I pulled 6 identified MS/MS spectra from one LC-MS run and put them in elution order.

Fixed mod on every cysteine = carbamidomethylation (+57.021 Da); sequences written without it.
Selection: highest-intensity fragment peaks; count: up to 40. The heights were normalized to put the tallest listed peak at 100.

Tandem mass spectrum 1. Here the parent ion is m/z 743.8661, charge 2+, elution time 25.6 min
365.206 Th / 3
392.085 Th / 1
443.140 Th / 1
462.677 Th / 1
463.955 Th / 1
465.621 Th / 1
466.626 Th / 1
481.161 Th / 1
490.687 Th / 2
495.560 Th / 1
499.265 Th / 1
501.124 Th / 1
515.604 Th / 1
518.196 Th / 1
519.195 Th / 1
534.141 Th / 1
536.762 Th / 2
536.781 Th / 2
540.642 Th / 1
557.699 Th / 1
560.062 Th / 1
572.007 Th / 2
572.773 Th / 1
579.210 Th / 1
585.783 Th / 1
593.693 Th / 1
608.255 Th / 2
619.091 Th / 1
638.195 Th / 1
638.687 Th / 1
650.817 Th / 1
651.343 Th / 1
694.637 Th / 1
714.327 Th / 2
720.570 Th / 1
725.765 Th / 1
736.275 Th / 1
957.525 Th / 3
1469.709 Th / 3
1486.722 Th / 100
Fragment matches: y(6)(2+) 365.206; y(9)(2+) 536.781; y(10)-17(2+) 585.783; y(8) 957.525; parent 1486.722
First choice: GEIDDIDNLGNRR
Posterior probability: 0.90

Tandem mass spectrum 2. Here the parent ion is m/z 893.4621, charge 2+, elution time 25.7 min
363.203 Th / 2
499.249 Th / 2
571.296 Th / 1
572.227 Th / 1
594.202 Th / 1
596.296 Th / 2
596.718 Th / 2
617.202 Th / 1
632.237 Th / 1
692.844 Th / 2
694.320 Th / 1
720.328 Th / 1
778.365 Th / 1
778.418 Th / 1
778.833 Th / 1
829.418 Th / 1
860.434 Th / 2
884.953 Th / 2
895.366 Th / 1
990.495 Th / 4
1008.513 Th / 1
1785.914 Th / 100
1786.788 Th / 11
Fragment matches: b(5) 499.249; b(6) 596.296; y(14)-18(2+) 692.844; y(8) 778.418; y(17)(2+) 829.418; parent-17(2+) 884.953; y(10) 990.495; b(10) 1008.513; parent 1785.914
First choice: KPSADPTVPDGAVGYGVR
Posterior probability: 0.90

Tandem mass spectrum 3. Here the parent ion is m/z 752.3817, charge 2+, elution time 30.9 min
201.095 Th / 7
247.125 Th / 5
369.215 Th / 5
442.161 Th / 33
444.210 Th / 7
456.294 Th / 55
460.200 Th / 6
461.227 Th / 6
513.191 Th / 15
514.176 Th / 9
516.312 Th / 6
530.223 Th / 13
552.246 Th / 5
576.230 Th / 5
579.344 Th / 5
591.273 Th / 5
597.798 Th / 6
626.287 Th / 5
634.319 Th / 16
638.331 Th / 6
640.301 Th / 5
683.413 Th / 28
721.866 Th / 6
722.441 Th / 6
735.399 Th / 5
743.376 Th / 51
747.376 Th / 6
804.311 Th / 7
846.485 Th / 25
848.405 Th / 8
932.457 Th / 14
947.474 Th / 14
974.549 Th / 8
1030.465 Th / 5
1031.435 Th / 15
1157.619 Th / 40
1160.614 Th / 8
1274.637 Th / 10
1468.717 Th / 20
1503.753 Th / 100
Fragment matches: b(5)-17 442.161; y(4) 456.294; b(6)-17 513.191; b(6) 530.223; y(6) 683.413; parent-18(2+) 743.376; b(8)-17 804.311; y(7) 846.485; y(8) 974.549; b(10)-18 1030.465; b(10)-17 1031.435; y(12) 1274.637; parent 1503.753
First choice: QTDGGAQYNLPIAR
Posterior probability: 0.90

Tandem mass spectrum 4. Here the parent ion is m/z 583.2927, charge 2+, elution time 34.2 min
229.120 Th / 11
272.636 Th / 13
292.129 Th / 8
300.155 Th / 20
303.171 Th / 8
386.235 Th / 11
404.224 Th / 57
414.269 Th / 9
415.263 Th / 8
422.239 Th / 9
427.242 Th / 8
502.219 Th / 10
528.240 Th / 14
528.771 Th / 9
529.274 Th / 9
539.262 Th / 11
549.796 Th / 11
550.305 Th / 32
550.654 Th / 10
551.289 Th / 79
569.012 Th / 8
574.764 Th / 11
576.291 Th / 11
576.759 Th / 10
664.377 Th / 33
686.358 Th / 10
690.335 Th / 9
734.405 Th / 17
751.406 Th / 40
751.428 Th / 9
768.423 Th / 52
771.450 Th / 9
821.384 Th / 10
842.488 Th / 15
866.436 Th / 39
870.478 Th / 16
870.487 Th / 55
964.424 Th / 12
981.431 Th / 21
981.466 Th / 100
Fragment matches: internal LD 229.120; b(3) 300.155; y(3) 404.224; b(5) 502.219; y(9)-17(2+) 539.262; y(4) 551.289; y(5) 664.377; y(6) 751.406; y(7) 866.436; y(8)-17 964.424; y(8) 981.466
First choice: ALDDSIFTQR
Posterior probability: 0.99

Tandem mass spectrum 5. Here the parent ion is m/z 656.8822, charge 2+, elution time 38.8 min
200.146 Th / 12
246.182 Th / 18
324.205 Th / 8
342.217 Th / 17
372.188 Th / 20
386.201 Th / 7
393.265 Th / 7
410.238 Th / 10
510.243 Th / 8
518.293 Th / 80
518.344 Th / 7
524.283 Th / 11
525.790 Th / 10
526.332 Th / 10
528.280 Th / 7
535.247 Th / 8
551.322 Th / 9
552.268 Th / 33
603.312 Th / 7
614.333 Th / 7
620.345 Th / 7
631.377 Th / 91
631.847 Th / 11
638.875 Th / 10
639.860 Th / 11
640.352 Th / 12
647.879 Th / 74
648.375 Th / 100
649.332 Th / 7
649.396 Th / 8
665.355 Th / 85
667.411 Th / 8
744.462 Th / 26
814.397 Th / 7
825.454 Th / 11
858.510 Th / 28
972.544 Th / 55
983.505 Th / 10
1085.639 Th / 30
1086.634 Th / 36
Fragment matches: y(2) 246.182; internal SNAV 372.188; internal ISNA 386.201; y(5) 518.293; b(5)-17 552.268; y(6) 631.377; parent-18(2+) 647.879; parent-17(2+) 648.375; b(6)-17 665.355; y(7) 744.462; y(8) 858.510; y(9) 972.544; y(10) 1085.639; y(10) M+1 1086.634
First choice: QVLNNLISNAVK
Posterior probability: 0.99

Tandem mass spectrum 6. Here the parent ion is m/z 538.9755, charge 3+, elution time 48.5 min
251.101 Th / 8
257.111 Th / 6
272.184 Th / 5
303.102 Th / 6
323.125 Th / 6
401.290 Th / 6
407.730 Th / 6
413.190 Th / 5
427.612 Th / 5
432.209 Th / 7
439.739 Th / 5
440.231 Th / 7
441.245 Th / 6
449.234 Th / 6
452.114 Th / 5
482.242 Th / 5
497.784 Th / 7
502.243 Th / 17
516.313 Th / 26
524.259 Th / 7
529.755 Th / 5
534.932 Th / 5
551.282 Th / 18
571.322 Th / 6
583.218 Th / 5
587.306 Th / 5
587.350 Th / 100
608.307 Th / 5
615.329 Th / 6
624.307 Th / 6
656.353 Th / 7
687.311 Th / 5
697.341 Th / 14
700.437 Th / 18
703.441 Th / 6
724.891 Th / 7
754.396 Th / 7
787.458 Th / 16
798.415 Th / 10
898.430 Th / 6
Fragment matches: y(3) 401.290; y(4) 516.313; y(5) 587.350; b(6) 656.353; y(6) 700.437; y(7) 787.458
First choice: IIEQTAATSLADILR
Posterior probability: 0.90

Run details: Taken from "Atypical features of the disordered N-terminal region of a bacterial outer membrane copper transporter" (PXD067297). Sample: Caulobacter vibrioides NA1000. The sample: strain: NA1000; medium: PYE. The proteins underwent trypsin digestion. Measurements were performed with timsTOF Pro as the instrument.